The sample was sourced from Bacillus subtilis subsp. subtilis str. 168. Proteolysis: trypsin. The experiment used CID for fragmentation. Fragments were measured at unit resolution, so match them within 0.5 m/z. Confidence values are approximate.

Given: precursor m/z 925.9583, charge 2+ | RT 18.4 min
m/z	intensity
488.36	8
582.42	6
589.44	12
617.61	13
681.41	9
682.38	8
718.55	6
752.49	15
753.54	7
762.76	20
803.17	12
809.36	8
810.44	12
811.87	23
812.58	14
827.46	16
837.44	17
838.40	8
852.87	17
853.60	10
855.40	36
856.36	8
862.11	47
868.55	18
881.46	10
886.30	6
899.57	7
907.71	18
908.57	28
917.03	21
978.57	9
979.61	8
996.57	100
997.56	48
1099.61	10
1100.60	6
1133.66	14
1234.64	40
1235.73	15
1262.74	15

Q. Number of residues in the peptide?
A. The peptide has 16 residues.

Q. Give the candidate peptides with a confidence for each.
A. VEVSSDTHPFYTGRQK - 99%

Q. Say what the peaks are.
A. y8 at 996.57, y8 13C at 997.56, y10 at 1234.64, b8 at 855.40, precursor-H2O²⁺ at 917.03, y13²⁺ at 762.76, b8-H2O at 837.44, a8 at 827.46, y10 13C at 1235.73, y6 at 752.49, b11 at 1262.74, y9 at 1133.66, y14-H2O²⁺ at 803.17, y5 at 589.44, b10 at 1099.61, y7-H2O at 881.46, y8-H2O at 978.57, y4 at 488.36, b8 13C at 856.36, b8-H2O 13C at 838.40, y7 at 899.57, y6 13C at 753.54, b7 at 718.55, b10 13C at 1100.60

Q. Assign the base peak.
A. m/z 996.57 is identified as y8, representing the last 8 residues (PFYTGRQK), charge 1+.